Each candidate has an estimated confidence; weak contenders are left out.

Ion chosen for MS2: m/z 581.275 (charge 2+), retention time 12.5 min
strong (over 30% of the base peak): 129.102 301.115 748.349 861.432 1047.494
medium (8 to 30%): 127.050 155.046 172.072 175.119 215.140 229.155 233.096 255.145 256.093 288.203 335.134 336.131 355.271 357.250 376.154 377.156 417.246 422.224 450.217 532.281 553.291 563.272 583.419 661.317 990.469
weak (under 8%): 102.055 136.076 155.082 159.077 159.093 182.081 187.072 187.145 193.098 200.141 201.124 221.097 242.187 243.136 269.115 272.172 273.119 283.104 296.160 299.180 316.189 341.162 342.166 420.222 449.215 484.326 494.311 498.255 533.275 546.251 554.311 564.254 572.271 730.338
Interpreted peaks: imm(E) at 102.06; b2-NH3 at 155.05; GE-CO internal at 159.08; b2 at 172.07; y1 at 175.12; GE internal at 187.07; IS internal at 201.12; EI-CO internal at 215.14; EI internal at 243.14; a3 at 273.12; b3-H2O at 283.10; y2 at 288.20; b3 at 301.12; y3 at 417.25; p-H2O^2 at 572.27; y5 at 661.32; y6-H2O at 730.34; y6 at 748.35; y7 at 861.43; y8 at 990.47; y9 at 1047.49
Best candidate: NGEISEDELR
Reliability: confident, 99%
Explained intensity: 49%
Bond coverage: 8 of 9
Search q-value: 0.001
Precursor neutral mass: 1160.535 Da

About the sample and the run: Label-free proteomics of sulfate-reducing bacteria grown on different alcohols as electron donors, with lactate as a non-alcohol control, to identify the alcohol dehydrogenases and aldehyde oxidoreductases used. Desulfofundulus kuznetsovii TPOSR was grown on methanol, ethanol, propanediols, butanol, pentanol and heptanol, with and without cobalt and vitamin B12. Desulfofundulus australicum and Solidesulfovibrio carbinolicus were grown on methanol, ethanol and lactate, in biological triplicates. Conditions of this sample: organism: Desulfofundulus kuznetsovii; strain: TPOSR; material: cells; genotype: wild type; treatment: electron donor: butanol; dose: 5 mM; medium: sulfate basal medium with cobalt and vitamin B12; time: mid-exponential phase; setting: 55 °C. Cleaved with trypsin. For these measurements the instrument was Orbitrap Exploris 480 and fragmentation was done by HCD.